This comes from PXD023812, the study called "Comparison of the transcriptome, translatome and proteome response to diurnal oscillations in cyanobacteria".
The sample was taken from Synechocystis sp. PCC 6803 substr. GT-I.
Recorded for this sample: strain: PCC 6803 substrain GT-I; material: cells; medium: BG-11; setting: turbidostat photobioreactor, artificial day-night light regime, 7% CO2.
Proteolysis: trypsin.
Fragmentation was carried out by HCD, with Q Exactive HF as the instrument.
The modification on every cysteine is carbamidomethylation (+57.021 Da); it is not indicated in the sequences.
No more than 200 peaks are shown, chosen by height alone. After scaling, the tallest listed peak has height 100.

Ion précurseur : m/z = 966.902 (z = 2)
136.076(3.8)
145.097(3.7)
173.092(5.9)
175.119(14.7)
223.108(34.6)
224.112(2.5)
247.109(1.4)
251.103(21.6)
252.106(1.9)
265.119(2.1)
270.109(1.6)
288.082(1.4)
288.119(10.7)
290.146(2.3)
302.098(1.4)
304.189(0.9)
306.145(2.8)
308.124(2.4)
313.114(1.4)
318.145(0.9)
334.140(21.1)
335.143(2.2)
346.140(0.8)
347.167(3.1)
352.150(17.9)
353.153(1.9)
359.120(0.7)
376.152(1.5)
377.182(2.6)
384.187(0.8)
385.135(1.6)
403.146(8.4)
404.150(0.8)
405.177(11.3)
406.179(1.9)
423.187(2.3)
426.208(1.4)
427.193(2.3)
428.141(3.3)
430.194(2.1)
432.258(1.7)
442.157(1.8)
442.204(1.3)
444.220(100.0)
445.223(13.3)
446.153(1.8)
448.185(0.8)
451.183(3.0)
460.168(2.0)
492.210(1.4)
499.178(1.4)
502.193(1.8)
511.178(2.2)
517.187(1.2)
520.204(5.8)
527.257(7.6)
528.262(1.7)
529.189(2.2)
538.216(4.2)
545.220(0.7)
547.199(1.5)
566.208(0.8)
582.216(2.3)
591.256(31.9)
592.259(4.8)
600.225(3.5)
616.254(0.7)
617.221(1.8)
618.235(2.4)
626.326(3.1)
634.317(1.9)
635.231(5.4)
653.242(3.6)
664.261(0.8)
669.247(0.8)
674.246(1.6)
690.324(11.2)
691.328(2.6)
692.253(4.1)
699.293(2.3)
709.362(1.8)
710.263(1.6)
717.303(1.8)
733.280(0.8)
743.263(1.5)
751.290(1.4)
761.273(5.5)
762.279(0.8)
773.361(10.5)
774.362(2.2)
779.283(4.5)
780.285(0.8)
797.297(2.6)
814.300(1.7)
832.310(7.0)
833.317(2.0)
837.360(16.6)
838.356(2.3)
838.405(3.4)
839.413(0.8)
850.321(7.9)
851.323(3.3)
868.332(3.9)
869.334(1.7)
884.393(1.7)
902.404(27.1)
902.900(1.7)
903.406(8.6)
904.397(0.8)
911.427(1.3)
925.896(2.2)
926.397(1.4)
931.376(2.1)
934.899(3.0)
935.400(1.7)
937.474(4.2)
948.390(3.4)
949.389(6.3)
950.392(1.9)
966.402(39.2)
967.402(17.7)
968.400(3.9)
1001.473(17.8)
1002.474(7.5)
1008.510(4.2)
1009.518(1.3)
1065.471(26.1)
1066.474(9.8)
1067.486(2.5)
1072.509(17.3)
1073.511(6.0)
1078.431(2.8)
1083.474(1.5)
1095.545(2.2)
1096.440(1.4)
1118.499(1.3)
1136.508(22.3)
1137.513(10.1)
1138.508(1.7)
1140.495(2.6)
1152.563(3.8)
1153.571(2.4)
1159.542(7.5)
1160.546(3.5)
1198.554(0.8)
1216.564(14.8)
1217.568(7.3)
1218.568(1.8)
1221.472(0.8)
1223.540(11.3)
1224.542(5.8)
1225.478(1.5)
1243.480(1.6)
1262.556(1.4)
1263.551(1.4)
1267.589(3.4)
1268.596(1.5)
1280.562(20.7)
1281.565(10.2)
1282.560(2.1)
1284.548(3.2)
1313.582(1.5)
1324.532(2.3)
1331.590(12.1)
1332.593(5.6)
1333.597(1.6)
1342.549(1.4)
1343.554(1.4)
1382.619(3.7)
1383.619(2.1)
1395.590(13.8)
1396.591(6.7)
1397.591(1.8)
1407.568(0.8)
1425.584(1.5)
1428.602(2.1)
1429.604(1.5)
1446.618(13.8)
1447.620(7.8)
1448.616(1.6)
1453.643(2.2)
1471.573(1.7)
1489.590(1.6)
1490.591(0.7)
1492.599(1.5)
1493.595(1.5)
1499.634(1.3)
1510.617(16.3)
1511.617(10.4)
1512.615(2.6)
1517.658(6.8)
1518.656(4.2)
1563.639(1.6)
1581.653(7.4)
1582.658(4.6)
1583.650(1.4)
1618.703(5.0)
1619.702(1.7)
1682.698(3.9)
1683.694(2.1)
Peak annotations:
175.12 y1 +R
290.15 y2 +D
347.17 y3 +G
444.22 y4 +P
591.26 y5 +M[+15.9949]
690.32 y6 +V
837.36 y7 +M[+15.9949]
1065.47 y9 +VE
1136.51 y10 +A
1223.54 y11 +S
1280.56 y12 +G
1395.59 y13 +D
1510.62 y14 +D
1581.65 y15 +A
1682.70 y16 +T
251.10 b2 +SY
352.15 b3 +T
423.19 b4 +A
538.22 b5 +D
653.24 b6 +D
710.26 b7 +G
797.30 b8 +S
868.33 b9 +A
1096.44 b11 +VE
1243.48 b12 +M[+15.9949]
1342.55 b13 +V
1489.59 b14 +M[+15.9949]
426.21 y4-H2O
427.19 y4-NH3
527.26 y5-CH4SO
626.33 y6-CH4SO
773.36 y7-CH4SO
902.40 y8-CH4SO
948.39 y8-H2O
1001.47 y9-CH4SO
1072.51 y10-CH4SO
1118.50 y10-H2O
1159.54 y11-CH4SO
1216.56 y12-CH4SO
1262.56 y12-H2O
1331.59 y13-CH4SO
1446.62 y14-CH4SO
1492.60 y14-H2O
1493.60 y14-NH3
1517.66 y15-CH4SO
1563.64 y15-H2O
1618.70 y16-CH4SO
334.14 b3-H2O
405.18 b4-H2O
520.20 b5-H2O
635.23 b6-H2O
692.25 b7-H2O
779.28 b8-H2O
850.32 b9-H2O
949.39 b10-H2O
1078.43 b11-H2O
1225.48 b12-H2O
1324.53 b13-H2O
1425.58 b14-CH4SO
1471.57 b14-H2O
223.11 a2
934.90 prec-CH4SO²⁺
145.10 TA-CO internal
173.09 TA internal
247.11 M[+15.9949]V internal
265.12 YT internal
270.11 PGD internal
288.08 DDG internal
288.12 TAD internal
302.10 ADD internal
359.12 ADDG internal
376.15 VEM[+15.9949] internal
403.15 TADD internal
451.18 YTAD internal
136.08 immonium Y
224.11 a2 M+1
252.11 b2 M+1
335.14 b3-H2O M+1
353.15 b3 M+1
404.15 TADD internal M+1
406.18 b4-H2O M+1
445.22 y4 M+1
528.26 y5-CH4SO M+1
592.26 y5 M+1
691.33 y6 M+1
774.36 y7-CH4SO M+1
780.29 b8-H2O M+1
838.36 y7 M+1
851.32 b9-H2O M+1
869.33 b9 M+1
903.41 y8-CH4SO M+1
935.40 prec-CH4SO²⁺ M+1
950.39 b10-H2O M+1
1002.47 y9-CH4SO M+1
1066.47 y9 M+1
1067.49 y9 M+2
1073.51 y10-CH4SO M+1
1137.51 y10 M+1
1138.51 y10 M+2
1160.55 y11-CH4SO M+1
1217.57 y12-CH4SO M+1
1218.57 y12-CH4SO M+2
1224.54 y11 M+1
1263.55 y12-H2O M+1
1281.57 y12 M+1
1282.56 y12 M+2
1332.59 y13-CH4SO M+1
1333.60 y13-CH4SO M+2
1343.55 b13 M+1
1396.59 y13 M+1
1397.59 y13 M+2
1447.62 y14-CH4SO M+1
1448.62 y14-CH4SO M+2
1490.59 b14 M+1
1511.62 y14 M+1
1512.62 y14 M+2
1518.66 y15-CH4SO M+1
1582.66 y15 M+1
1583.65 y15 M+2
1619.70 y16-CH4SO M+1
1683.69 y16 M+1
Peptide matches:
1) SYTADDGSAVEM[+15.9949]VM[+15.9949]PGDR | 0.99
Mods: oxidation on M12 and oxidation on M14
Elemental formula: C77H121N21O33S2
Monoisotopic mass: 1931.7877 Da
Backbone bonds with an ion: 15 of 17
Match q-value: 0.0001
Protein match: Elongation factor Tu (tuf, P74227)
Residues: 344-361
Taxon: Synechocystis sp.
Observed mass: 1931.789 Da
Order not shown by the fragments: S1-Y2, V10-E11